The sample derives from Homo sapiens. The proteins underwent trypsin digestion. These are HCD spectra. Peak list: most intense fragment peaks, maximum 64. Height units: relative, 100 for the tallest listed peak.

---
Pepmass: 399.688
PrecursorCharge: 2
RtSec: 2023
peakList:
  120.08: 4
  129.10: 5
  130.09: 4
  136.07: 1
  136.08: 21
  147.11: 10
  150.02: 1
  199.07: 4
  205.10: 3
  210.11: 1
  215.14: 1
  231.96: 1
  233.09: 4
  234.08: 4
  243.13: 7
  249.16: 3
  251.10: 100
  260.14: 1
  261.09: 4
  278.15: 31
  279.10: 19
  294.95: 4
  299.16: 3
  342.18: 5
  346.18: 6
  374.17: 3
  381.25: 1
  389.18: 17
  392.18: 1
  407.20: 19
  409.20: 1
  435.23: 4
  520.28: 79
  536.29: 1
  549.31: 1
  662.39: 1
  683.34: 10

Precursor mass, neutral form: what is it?
(m/z − 1.00728) × 2 = 797.361 Da.

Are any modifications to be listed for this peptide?
Yes. Modification list: deamidation on N1.

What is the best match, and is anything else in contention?
N[+0.9840]YIEMK [confident, 98%]

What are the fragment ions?
251.10 is a2, 520.28 is y4, 278.15 is y2, 136.08 is Y immonium, 279.10 is b2, 407.20 is y3, 389.18 is y3-H2O, 147.11 is y1, 683.34 is y5, 243.13 is internal-IE, 129.10 is y1-H2O, 342.18 is y5^2, 130.09 is y1-NH3, 261.09 is b2-H2O, 374.17 is b3-H2O, 260.14 is y2-H2O, 392.18 is b3, 215.14 is internal-IE-CO

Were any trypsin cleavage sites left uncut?
No missed sites.

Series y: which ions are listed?
y1, y2, y3, y4 and y5.